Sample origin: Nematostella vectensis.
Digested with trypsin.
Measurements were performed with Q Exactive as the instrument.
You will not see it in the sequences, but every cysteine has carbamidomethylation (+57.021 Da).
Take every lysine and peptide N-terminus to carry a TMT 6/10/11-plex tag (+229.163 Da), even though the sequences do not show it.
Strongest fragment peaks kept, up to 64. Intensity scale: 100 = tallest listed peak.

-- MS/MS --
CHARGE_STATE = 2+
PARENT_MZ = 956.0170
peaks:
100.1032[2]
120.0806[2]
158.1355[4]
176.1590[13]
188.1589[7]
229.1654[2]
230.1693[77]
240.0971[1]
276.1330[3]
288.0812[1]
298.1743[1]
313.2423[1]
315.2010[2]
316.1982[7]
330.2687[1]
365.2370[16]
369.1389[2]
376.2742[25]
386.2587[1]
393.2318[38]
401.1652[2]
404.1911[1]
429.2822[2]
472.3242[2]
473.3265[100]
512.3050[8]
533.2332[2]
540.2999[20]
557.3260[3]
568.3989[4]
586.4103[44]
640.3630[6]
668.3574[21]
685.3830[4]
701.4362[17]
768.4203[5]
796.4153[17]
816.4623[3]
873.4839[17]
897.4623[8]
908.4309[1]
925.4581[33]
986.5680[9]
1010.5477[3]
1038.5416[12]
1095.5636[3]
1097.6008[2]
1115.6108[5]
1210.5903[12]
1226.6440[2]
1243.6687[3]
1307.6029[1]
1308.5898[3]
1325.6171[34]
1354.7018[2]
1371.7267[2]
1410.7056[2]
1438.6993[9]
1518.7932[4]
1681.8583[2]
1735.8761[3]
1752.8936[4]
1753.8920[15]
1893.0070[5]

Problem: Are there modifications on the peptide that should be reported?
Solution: Nope.

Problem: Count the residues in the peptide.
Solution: 12 residues long.

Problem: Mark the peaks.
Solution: y1 +K at 376.27, y2 +P at 473.33, y3 +L at 586.41, y4 +D at 701.44, y5 +D at 816.46, y6 +G at 873.48, y7 +I at 986.57, y8 +E at 1115.61, y9 +Q at 1243.67, y10 +Q at 1371.73, y11 +F at 1518.79, b1 +Y at 393.23, b2 +F at 540.30, b3 +Q at 668.36, b4 +Q at 796.42, b5 +E at 925.46, b6 +I at 1038.54, b7 +G at 1095.56, b8 +D at 1210.59, b9 +D at 1325.62, b10 +L at 1438.70, y3-H2O at 568.40, y8-H2O at 1097.60, y9-NH3 at 1226.64, y10-NH3 at 1354.70, b5-NH3 at 908.43, b9-H2O at 1307.60, b9-NH3 at 1308.59, a1 at 365.24, a2 at 512.31, a3 at 640.36, a4 at 768.42, a5 at 897.46, a6 at 1010.55, a10 at 1410.71, int FQ at 276.13, int GDD at 288.08, int IGDD at 401.17, int FQQ at 404.19, int FQQE at 533.23, Imm-F at 120.08, tag ion at 230.17

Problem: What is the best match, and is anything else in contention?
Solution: YFQQEIGDDLPK - 99%

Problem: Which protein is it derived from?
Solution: phosphoenolpyruvate carboxykinase (GTP) (NEMVEDRAFT_v1g166171, A7S417), residues 599 to 610.

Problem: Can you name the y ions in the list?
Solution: y1, y2, y3, y4, y5, y6, y7, y8, y9, y10 and y11.

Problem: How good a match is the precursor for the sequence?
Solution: Compared with the calculated m/z (956.0168), the error amounts to +0.2 ppm.